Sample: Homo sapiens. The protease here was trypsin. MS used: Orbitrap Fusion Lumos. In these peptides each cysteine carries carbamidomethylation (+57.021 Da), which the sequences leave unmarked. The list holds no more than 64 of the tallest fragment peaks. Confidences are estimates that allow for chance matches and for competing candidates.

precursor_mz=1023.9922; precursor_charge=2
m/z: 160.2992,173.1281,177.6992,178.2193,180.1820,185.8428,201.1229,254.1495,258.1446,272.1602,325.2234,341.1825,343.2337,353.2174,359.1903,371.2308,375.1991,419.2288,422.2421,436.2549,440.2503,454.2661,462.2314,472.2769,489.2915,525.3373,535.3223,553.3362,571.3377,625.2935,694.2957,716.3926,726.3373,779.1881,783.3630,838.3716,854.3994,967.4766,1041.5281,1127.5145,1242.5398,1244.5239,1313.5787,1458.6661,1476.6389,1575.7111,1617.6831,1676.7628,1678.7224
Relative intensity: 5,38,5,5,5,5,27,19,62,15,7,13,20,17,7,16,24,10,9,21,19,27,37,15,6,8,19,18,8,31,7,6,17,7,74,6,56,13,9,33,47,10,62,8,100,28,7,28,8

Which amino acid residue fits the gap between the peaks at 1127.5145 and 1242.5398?
The spacing of 115.0253 matches aspartate (D), whose residue mass is 115.0269.

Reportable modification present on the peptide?
No, none.

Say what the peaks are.
y4 at 375.1991, y5 +S at 462.2314, y6 +Y at 625.2935, y7 +T at 726.3373, y8 +G at 783.3630, y9 +A at 854.3994, y10 +L at 967.4766, y11 +C at 1127.5145, y12 +D at 1242.5398, y13 +A at 1313.5787, y14 +Y at 1476.6389, y15 +V at 1575.7111, y16 +T at 1676.7628, b2 +SL at 201.1229, b3 +G at 258.1446, b4 +L at 371.2308, b5 +T at 472.2769, b4-H2O at 353.2174, b5-H2O at 454.2661, b6-H2O at 553.3362, b7-H2O at 716.3926, a2 at 173.1281, a4 at 343.2337, internal GLT-H2O at 254.1495, internal GLT at 272.1602

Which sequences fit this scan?
SLGLTVYADCLAGTYSGGNK
Estimated confidence: very high, 99%

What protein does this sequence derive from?
Retinal-specific phospholipid-transporting ATPase ABCA4 (ABCA4, P78363), residues 2057 to 2076.